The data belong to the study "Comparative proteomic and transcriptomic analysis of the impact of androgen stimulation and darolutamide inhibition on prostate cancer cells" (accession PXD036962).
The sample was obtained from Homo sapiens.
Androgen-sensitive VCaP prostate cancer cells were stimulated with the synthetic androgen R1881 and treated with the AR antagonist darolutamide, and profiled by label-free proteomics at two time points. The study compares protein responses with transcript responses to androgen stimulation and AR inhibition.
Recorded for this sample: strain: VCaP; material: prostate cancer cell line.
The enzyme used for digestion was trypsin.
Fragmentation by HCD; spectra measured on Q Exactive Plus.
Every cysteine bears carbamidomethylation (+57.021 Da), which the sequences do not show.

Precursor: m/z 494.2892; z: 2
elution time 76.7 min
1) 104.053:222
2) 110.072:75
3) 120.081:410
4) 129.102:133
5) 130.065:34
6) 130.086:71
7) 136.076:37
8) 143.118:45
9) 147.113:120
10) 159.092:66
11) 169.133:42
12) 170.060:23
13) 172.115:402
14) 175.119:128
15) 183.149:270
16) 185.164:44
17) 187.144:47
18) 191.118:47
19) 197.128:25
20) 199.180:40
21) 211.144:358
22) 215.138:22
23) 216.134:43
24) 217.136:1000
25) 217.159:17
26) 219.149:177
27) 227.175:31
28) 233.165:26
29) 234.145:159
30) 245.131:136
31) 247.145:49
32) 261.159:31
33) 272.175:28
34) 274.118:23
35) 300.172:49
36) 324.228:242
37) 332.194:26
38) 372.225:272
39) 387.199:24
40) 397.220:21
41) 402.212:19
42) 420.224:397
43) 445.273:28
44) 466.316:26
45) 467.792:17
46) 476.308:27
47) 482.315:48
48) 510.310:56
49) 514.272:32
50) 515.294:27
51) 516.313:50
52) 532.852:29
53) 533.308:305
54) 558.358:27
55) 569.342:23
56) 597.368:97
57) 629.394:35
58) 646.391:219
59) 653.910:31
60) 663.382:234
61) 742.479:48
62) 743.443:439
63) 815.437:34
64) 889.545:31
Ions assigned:
104.053  immonium M
129.102  y1-H2O
130.086  y1-NH3
147.113  y1
159.092  immonium W
183.149  internal LP-CO
199.180  internal LI-CO
211.144  internal LP
216.134  y2-H2O
217.136  a2
227.175  internal LI
234.145  y2
245.131  b2
272.175  internal IW-CO
274.118  internal WS
300.172  internal IW
324.228  internal LPL
372.225  y6^2+
387.199  internal IWS
402.212  y3-H2O
420.224  y3
510.310  internal PLIW
515.294  y4-H2O
533.308  y4
646.391  y5
743.443  y6
Peptide call: MLPLIWSK
Match confidence: confident
Molecular formula: C48H78N10O10S
Precursor error: +1.6 ppm
Explained intensity: 65%
Cleavages seen: 6 of 7
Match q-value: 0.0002
Source protein: Condensin complex subunit 1 (NCAPD2, Q15021)
Observed mass: 986.564 Da